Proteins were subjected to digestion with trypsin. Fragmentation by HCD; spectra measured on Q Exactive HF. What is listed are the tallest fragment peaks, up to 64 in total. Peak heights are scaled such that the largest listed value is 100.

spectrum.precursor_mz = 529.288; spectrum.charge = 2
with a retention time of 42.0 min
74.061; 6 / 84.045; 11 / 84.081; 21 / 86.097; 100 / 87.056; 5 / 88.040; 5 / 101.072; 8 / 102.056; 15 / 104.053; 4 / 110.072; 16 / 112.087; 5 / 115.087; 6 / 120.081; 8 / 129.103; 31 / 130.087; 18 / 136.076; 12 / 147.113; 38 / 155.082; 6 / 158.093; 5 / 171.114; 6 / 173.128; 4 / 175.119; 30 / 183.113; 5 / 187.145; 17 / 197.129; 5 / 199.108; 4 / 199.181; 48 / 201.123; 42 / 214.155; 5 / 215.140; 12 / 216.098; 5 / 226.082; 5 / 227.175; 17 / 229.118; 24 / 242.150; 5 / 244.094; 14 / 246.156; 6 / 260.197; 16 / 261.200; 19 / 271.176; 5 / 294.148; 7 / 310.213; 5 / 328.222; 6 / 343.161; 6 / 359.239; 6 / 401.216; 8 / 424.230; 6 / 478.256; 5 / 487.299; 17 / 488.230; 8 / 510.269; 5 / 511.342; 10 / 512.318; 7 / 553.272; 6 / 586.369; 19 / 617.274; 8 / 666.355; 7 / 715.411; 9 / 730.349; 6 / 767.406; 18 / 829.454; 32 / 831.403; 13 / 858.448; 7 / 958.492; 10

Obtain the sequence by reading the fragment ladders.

The precursor's neutral mass is 1056.561 Da, given m/z 529.288 and charge 2+.

y series, read from the C-terminus, beginning at water plus a proton (19.018):
y1 175.119: +156.101 = R
y2 246.156: +71.037 = A
y3 359.239: +113.083 = L/I
y4 487.299: +128.060 = Q
y5 586.369: +99.070 = V
y6 715.411: +129.042 = E
y7 829.454: +114.043 = N
y8 958.492: +129.038 = E
The gap from the last y ion to the whole peptide (MH+) is 99.08, which corresponds to V

b series, reading in from the N-terminus, initial value a proton (1.007):
b2 229.118: +228.111 = a gap that fits D + L/I, or E + V, or M + P (order open)
b3 343.161: +114.043 = N

The peptide comes out as VENEVQIAR, calculated mass 1056.556 Da. Note that the steps do not separate L from I.

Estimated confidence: firm, 99%
Interpreted peaks: 86.097 -> immonium L/I; 201.123 -> a2; 829.454 -> y7; 175.119 -> y1; 229.118 -> b2; 586.369 -> y5; 487.299 -> y4; 102.056 -> immonium E; 84.045 -> immonium E-H2O; 958.492 -> y8; 715.411 -> y6; 101.072 -> immonium Q; 246.156 -> y2; 343.161 -> b3; 359.239 -> y3; 158.093 -> y1-NH3; 87.056 -> immonium N; 112.087 -> immonium R-NH3